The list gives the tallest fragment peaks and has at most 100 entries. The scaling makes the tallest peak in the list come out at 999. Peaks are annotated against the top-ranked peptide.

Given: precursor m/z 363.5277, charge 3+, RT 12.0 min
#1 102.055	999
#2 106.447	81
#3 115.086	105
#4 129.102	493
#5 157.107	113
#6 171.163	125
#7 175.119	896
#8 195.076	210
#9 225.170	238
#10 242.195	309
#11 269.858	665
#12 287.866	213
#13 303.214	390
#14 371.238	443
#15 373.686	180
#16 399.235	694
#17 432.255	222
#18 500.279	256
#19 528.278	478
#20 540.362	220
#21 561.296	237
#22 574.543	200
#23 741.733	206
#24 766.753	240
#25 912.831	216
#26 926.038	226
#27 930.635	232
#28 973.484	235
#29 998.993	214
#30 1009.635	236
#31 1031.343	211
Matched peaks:
mz,ion
175.119,y1
303.214,y2
432.255,y3
561.296,y4
399.235,b3
528.278,b4
157.107,y1-H2O
242.195,a2
371.238,a3
102.055,imm(E)
Match: RLEEEEKR, high, 99%
PTMs: none
Elemental formula: C44H77N15O17
Calculated monoisotopic mass: 1087.5622 Da
Mass error: -0.8 ppm
Cleavages seen: 5 of 7
Neutral mass: 1087.561 Da
Residues the ladder does not order: R1-E3

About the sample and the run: The sample: run type: standard. The data were collected using HCD fragmentation. The sample consists of synthetic peptides.